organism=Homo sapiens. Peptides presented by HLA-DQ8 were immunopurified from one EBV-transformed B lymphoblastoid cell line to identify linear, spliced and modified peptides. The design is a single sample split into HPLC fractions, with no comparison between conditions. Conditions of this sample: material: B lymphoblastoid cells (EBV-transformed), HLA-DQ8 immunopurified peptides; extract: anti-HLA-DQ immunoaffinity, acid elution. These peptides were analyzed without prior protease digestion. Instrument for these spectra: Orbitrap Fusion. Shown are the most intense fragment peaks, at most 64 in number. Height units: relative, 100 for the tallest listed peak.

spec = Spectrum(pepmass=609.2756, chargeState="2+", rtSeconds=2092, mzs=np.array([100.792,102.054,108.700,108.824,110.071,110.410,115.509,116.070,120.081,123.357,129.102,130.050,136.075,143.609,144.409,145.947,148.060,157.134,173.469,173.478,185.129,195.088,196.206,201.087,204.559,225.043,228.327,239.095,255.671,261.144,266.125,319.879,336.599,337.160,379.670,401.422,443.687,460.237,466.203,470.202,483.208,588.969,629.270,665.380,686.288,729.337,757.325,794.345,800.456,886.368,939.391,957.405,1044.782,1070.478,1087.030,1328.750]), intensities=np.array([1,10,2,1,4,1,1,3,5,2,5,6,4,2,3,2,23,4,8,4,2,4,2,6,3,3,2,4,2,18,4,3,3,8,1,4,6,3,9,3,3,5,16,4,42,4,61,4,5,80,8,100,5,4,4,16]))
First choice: GHAAEYGAEALE - 0.99
PTMs: none
Theoretical neutral mass: 1216.5360 Da
Precursor error: +0.5 ppm
Share of listed intensity explained: 77%
Species: Bos taurus
Peak assignments:
148.060  y1
261.144  y2
195.088  b2
266.125  b3
337.160  b4
466.203  b5
629.270  b6
686.288  b7
757.325  b8
886.368  b9
443.687  b9²⁺
957.405  b10
130.050  y1-H2O
939.391  b10-H2O
470.202  b10-H2O²⁺
157.134  internal AL-CO
185.129  internal AL
201.087  internal AE
102.054  imm E
110.071  imm H
136.075  imm Y